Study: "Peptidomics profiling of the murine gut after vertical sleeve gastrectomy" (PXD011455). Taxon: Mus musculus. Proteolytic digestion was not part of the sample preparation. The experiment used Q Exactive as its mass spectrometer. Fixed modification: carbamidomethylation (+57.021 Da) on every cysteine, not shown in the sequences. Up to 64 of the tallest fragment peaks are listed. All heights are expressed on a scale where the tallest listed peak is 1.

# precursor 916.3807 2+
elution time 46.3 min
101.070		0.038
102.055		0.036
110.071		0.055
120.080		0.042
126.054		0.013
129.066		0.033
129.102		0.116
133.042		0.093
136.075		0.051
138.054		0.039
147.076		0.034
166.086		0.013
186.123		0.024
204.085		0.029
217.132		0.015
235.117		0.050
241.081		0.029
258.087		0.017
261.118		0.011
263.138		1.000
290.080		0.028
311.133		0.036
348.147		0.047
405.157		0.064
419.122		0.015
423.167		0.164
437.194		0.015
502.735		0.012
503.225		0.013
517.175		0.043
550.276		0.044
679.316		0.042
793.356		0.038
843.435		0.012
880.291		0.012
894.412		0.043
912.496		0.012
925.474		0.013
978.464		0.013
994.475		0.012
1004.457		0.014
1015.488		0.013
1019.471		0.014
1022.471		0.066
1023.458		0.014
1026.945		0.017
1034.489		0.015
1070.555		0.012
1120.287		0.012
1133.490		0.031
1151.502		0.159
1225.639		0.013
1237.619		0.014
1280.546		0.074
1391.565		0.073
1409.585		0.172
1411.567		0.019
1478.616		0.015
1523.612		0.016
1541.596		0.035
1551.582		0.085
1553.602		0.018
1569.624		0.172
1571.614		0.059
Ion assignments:
166.086: y1 +F
263.138: y2 +P
423.167: y3 +C
235.117: b2 +HP
437.194: b4 +MA
550.276: b5 +I
679.316: b6 +E
793.356: b7 +N
894.412: b8 +T
1022.471: b9 +Q
1151.502: b10 +E
1280.546: b11 +E
1409.585: b12 +E
1569.624: b13 +C
405.157: y3-H2O
348.147: b3-H2O
1004.457: b9-H2O
502.735: b9-H2O(2+)
503.225: b9-NH3(2+)
1133.490: b10-H2O
1391.565: b12-H2O
1551.582: b13-H2O
994.475: a9
258.087: int(CP)
290.080: int(EC)
419.122: int(EEC)
101.070: Imm-Q
102.055: Imm-E
110.071: Imm-H
120.080: Imm-F
133.042: Imm-C(cam)
Possible sequences:
- HPMAIENTQEEECPF (0.99)
Calculated mass: 1830.7553 Da; Precursor error: -4.6 ppm; Explained intensity: 77%; Bond coverage: 12 of 14; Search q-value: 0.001; Measured neutral mass: 1830.747 Da; Order not shown by the fragments: H1-P2, M3-A4